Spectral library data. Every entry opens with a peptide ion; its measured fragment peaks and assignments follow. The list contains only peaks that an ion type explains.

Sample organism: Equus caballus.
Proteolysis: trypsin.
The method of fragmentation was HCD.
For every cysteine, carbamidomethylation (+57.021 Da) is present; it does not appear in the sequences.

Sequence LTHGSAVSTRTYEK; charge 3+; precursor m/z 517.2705
picco 147.11: 71 <y1>
picco 187.14: 41 <a2>
picco 197.13: 18 <b2-H2O>
picco 198.09: 45 <int. GSA-H2O>
picco 215.14: 12 <b2>
picco 216.10: 19 <int. GSA>
picco 258.15: 25 <y2-H2O>
picco 276.16: 14 <y2>
picco 282.12: 13 <int. HGS>
picco 296.13: 4 <int. THG>
picco 334.19: 19 <b3-H2O>
picco 352.20: 11 <b3>
picco 353.16: 24 <int. HGSA>
picco 439.22: 9 <y3>
picco 442.73: 8 <y7^2>
picco 445.89: 88 <y12^3>
picco 479.58: 9 <y13^3>
picco 479.91: 11 <y13^3 M+1>
picco 492.26: 19 <y8^2>
picco 527.78: 14 <y9^2>
picco 540.27: 9 <y4>
picco 549.28: 9 <b6-H2O>
picco 567.29: 14 <b6>
picco 571.30: 14 <y10^2>
picco 590.81: 4 <y11-H2O^2>
picco 599.81: 73 <y11^2>
picco 668.34: 35 <y12^2>
picco 710.35: 10 <y13-NH3^2>
picco 779.40: 8 <y6-H2O>
picco 797.42: 25 <y6>
picco 866.44: 20 <y7-H2O>
picco 867.43: 20 <y7-NH3>
picco 884.45: 100 <y7>
picco 966.50: 4 <y8-NH3>
picco 983.52: 33 <y8>
picco 1054.55: 19 <y9>
picco 1141.58: 17 <y10>
picco 1198.60: 42 <y11>
Estimated confidence: 0.99